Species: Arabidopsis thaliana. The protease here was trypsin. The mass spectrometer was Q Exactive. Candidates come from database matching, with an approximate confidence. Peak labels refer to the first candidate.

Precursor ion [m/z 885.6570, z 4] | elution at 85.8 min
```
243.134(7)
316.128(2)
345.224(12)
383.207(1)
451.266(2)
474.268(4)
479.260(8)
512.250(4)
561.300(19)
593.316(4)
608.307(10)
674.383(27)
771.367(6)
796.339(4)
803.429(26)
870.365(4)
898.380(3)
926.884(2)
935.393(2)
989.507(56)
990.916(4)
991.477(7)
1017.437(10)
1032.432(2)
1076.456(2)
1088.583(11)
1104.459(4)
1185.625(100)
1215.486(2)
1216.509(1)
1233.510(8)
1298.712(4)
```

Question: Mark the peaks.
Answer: b2 243.134; internal WE 316.128; y3 345.224; internal PVW 383.207; a4 451.266; y4 474.268; b4 479.260; internal PVWE 512.250; y5 561.300; y10(2+) 593.316; b5 608.307; y6 674.383; b6 771.367; b13(2+) 796.339; y7 803.429; b15(2+) 898.380; b16(2+) 926.884; y8 989.507; b17(2+) 990.916; b8 1017.437; b18-H2O(2+) 1032.432; y9 1088.583; b9 1104.459; y10 1185.625; b10-H2O 1215.486; b10 1233.510; y11 1298.712

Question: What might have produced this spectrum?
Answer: LEVHEYDMSEKDDFGGQTC(+57.02)LPVWELSEGIR, probability 99%

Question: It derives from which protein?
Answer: Phosphoinositide phospholipase C 2 (PLC2, Q39033), residues 528 to 557; it is shared, with other genes numbering 1.

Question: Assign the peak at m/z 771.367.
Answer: m/z 771.367 is b6: the first 6 residues (LEVHEY), charge 1+.